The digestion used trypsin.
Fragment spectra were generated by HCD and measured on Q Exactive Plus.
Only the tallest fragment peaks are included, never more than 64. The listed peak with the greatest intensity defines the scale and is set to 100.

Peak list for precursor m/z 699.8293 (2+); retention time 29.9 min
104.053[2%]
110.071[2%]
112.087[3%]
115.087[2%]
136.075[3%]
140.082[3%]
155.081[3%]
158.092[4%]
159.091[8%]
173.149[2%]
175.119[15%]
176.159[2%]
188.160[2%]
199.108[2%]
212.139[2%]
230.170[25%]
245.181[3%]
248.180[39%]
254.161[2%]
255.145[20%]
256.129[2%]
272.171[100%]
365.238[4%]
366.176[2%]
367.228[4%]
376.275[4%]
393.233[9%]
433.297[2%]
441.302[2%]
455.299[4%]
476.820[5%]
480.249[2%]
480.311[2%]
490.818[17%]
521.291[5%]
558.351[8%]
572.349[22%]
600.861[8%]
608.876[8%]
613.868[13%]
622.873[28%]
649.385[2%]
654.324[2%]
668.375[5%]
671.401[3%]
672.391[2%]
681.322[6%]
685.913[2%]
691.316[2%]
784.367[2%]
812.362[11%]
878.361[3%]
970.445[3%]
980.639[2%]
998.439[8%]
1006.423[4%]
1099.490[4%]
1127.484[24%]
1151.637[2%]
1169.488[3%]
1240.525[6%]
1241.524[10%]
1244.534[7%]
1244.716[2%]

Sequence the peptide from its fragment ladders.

The precursor, m/z 699.8293 with charge state 2+, has neutral mass 1397.644 Da.

Reading the y ions from the C-terminus, with water plus a proton (19.018) as the start:
y1 175.119: +156.101 = R
y2 272.171: +97.052 = P
y 878.361: +606.190 = a gap that this step does not resolve
y 1006.423: +128.062 = Q
Beyond the last y ion, up to the whole peptide (MH+): 392.23 = Y with the terminal +229.16

b ions: N-terminus first, starting mass one proton (1.007):
b1 393.233: +392.226 = Y with the terminal +229.16
b2 521.291: +128.058 = Q
b3 681.322: +160.031 = C(+57.02)
b4 812.362: +131.040 = M
b5 998.439: +186.077 = W
b6 1127.484: +129.045 = E
From the end of the b ladder to the whole peptide (MH+, less water): 253.16 = a gap that fits P + R (order open)

Match = (tmt)-YQC(cam)MWEPR, mass (calc.) = 1397.642 Da.

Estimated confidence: 99%
Annotation:
immonium M: 104.05
immonium R-NH3: 112.09
immonium Y: 136.08
y1-NH3: 158.09
immonium W: 159.09
y1: 175.12
intact tag: 230.17
y2-H2O: 254.16
y2-NH3: 255.15
y2: 272.17
a1: 365.24
b1: 393.23
b2: 521.29
b3: 681.32
parent-NH3 2+: 691.32
a4: 784.37
b4: 812.36
y6: 878.36
a5: 970.45
b5: 998.44
y7: 1006.42
a6: 1099.49
b6: 1127.48